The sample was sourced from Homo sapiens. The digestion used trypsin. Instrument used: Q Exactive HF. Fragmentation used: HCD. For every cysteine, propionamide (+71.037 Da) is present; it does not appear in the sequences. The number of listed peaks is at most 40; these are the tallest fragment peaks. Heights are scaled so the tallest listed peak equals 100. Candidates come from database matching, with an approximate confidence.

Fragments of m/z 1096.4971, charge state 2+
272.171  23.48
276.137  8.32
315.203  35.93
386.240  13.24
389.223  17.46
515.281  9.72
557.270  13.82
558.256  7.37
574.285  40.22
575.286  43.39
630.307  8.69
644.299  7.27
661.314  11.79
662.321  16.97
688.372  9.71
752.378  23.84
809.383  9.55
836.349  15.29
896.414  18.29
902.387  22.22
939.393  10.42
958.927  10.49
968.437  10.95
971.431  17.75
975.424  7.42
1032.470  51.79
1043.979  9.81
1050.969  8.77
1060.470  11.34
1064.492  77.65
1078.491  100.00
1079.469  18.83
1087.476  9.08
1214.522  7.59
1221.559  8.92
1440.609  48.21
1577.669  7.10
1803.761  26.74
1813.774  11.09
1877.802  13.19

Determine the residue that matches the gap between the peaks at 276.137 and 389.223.
That is a gap of 113.086, so it matches leucine or isoleucine (L/I) (residue mass 113.084).

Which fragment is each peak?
{"y3": 315.203, "y4": 386.240, "y5": 515.281, "y6": 630.307, "y9": 971.431, "y12": 1214.522, "y14": 1440.609, "y15": 1577.669, "y17": 1803.761, "y17++": 902.387, "y18++": 958.927, "b2": 276.137, "b3": 389.223, "b6": 752.378, "b11": 1221.559, "b17": 1877.802, "b17++": 939.393, "b6-CH4SO": 688.372, "precursor-CH4SO++": 1064.492, "precursor-H2O++": 1087.476}

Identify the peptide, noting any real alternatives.
M(ox)KLPEHPEGGEPEDDEAPAK - 0.99

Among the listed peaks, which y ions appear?
y3, y4, y5, y6, y9, y12, y14, y15, y17 and y18.

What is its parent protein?
Cell growth-regulating nucleolar protein (LYAR, Q9NX58), residues 287 to 306.

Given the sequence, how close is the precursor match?
m/z calculated: 1096.4942. Resulting error: +2.6 ppm.

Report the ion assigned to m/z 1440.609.
The peak at m/z 1440.609 belongs to y14, i.e. the last 14 residues (PEGGEPEDDEAPAK), charge 1+.